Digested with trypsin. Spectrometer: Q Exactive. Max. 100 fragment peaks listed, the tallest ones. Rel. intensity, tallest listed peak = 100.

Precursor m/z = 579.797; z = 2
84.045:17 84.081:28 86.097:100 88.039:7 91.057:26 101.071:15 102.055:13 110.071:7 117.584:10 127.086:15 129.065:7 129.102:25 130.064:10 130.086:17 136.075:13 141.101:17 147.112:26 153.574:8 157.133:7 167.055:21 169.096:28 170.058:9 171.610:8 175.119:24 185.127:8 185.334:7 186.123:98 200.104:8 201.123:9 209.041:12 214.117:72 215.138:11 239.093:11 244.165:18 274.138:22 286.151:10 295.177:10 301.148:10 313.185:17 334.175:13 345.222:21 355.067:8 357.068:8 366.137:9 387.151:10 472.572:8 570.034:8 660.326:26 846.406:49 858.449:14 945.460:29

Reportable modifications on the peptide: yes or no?
No, none to report.

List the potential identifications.
NVVWAEDAVR [confident, 99%]

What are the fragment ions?
84.045 imm E-H2O, 88.039 imm D, 102.055 imm E, 175.119 y1, 186.123 a2, 214.117 b2, 295.177 b3-H2O, 313.185 b3, 345.222 y3, 387.151 int(AEDA), 660.326 y6, 846.406 y7

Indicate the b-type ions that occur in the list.
b2 and b3.

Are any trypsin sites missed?
Zero missed sites.

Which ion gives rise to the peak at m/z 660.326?
The peak at m/z 660.326 belongs to y6, i.e. the last 6 residues (AEDAVR), charge 1+.